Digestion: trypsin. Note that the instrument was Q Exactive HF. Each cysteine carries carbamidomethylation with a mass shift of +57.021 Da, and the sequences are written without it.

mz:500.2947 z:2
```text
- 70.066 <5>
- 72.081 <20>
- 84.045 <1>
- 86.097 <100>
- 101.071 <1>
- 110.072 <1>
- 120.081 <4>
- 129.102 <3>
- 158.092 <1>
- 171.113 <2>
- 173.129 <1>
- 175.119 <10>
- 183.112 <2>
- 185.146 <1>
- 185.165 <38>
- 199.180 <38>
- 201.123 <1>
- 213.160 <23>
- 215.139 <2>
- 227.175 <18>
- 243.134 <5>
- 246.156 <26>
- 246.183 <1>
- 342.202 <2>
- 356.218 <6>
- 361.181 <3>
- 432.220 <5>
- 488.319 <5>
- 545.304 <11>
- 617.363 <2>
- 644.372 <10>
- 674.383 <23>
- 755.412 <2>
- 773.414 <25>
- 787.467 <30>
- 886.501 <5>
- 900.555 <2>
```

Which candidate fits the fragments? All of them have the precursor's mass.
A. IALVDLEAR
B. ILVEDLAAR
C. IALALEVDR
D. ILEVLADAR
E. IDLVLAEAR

Answer: D
Matched b and y ions per candidate: 3 for A, 6 for B, 2 for C, 10 for D and 4 for E.

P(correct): 99%
Identified fragments: imm. V at 72.08, imm. E-H2O at 84.05, imm. L/I at 86.10, y1-NH3 at 158.09, y1 at 175.12, a2 at 199.18, int. LE-CO at 215.14, b2 at 227.18, int. LE at 243.13, y2 at 246.16, int. LEV at 342.20, b3 at 356.22, y3 at 361.18, y4 at 432.22, y5 at 545.30, y6 at 644.37, y7 at 773.41, y8 at 886.50
Further peaks fit a co-eluting peptide: VLLGETVLR/2 at m/z 500.31, with b2 at 213.16, y4 at 488.32, y5 at 617.36, y6 at 674.38, y7 at 787.47, y8 at 900.56